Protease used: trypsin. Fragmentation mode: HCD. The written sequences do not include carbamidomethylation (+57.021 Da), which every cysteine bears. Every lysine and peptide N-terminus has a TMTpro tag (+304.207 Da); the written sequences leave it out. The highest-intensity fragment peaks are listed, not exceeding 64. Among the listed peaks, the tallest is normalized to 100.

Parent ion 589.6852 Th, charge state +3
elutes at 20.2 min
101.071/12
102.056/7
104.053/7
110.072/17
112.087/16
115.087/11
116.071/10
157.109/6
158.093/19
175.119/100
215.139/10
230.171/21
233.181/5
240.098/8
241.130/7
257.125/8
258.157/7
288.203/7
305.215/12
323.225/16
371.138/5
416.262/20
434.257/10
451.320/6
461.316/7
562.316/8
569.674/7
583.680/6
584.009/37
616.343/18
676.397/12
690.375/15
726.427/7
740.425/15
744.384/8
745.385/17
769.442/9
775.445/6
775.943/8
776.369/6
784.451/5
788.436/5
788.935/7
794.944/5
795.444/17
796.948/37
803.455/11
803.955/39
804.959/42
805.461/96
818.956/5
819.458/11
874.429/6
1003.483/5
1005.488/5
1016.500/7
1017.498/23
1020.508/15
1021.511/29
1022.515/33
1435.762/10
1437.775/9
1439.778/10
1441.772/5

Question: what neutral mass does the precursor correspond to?
1766.034 Da, obtained as 3 × (m/z − 1.00728).

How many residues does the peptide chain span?
Residues: 9.

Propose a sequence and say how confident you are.
RKEEAEQLR - 99%

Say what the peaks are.
101.071 [Q immonium]; 102.056 [E immonium]; 112.087 [R-NH3 immonium]; 157.109 [y1-H2O+]; 158.093 [y1-NH3+]; 175.119 [y1+]; 288.203 [y2+]; 305.215 [whole tag]; 416.262 [y3+]; 461.316 [b1+]; 583.680 [p-H2O+++]; 584.009 [p-NH3+++]; 616.343 [y5+]; 676.397 [b6++]; 740.425 [b7++]; 745.385 [y6+]; 874.429 [y7+]

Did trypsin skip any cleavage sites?
The enzyme failed to cut after R1 and K2, giving a count of 2.

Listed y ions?
y1, y2, y3, y5, y6 and y7.

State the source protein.
Inner centromere protein (INCENP, Q9NQS7, Homo sapiens), residues 547 to 555.

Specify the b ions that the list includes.
b1, b6 and b7.